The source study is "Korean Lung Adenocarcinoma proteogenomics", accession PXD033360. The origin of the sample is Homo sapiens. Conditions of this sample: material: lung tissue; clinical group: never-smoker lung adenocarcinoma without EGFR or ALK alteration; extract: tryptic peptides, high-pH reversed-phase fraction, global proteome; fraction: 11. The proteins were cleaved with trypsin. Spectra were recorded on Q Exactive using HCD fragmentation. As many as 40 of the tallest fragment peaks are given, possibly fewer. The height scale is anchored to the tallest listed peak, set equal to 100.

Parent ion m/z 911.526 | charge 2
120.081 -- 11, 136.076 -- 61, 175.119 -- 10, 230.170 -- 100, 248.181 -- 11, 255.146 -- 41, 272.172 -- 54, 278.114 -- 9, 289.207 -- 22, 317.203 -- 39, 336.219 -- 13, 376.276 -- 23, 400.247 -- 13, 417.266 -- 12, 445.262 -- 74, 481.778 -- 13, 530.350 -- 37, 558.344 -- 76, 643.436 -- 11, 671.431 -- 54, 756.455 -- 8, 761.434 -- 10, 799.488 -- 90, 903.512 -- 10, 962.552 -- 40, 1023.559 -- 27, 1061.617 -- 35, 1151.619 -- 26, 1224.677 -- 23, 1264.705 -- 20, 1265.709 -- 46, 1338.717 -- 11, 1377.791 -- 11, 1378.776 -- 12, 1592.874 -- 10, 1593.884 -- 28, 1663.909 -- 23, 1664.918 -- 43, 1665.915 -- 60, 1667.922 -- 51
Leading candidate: (tmt)-SQLLQYVYNLVPR (confidence 0.99)
PTMs: a TMT 6/10/11-plex tag on the N-terminus
Chemical formula: C82[13C]4H137N20[15N]O22
Theoretical neutral mass: 1821.0352 Da
Cleavages seen: 11 of 12
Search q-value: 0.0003
From protein: DNA replication licensing factor MCM4 (MCM4, P33991)
What each peak is: y1 = 175.12 | y2 = 272.17 | y6 = 761.43 | y8 = 1023.56 | y9 = 1151.62 | y10 = 1264.71 | y11 = 1377.79 | b1 = 317.20 | b2 = 445.26 | b3 = 558.34 | b4 = 671.43 | b5 = 799.49 | b6 = 962.55 | b7 = 1061.62 | b8 = 1224.68 | b9 = 1338.72 | y2-17 = 255.15 | a1 = 289.21 | a2 = 417.27 | a3 = 530.35 | a4 = 643.44 | internal YN = 278.11 | Imm-Y = 136.08 | whole tag = 230.17